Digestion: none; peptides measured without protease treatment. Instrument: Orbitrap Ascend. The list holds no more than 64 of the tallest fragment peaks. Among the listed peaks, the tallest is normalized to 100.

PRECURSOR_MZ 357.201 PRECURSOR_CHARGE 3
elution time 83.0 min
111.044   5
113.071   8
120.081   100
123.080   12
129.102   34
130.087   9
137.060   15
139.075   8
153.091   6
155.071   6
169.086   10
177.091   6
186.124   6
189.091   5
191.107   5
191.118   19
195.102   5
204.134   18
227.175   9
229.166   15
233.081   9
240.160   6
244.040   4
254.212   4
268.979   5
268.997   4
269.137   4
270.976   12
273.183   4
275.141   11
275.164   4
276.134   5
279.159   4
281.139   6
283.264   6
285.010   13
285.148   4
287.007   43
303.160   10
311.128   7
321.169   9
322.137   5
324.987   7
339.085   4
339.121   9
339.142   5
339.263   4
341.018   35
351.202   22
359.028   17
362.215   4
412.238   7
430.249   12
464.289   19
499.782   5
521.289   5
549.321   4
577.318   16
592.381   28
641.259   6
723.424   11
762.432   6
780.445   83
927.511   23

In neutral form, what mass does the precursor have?
1068.581 Da. Working: subtract the proton mass 1.00728 from the m/z, then multiply by 3.

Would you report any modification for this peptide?
No, nothing to report.

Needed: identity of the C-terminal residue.
That is lysine (K).

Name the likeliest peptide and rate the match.
AAFGMKLFGK [confident, 99%]

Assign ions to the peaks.
120.081 immonium F; 129.102 y1-H2O; 130.087 y1-NH3; 186.124 y2-H2O; 204.134 y2; 276.134 int(AFG); 351.202 y3; 362.215 y6^2; 430.249 int(GMKL); 464.289 y4; 499.782 y9^2; 592.381 y5; 723.424 y6; 780.445 y7; 927.511 y8

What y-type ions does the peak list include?
y2, y3, y4, y5, y6, y7, y8 and y9.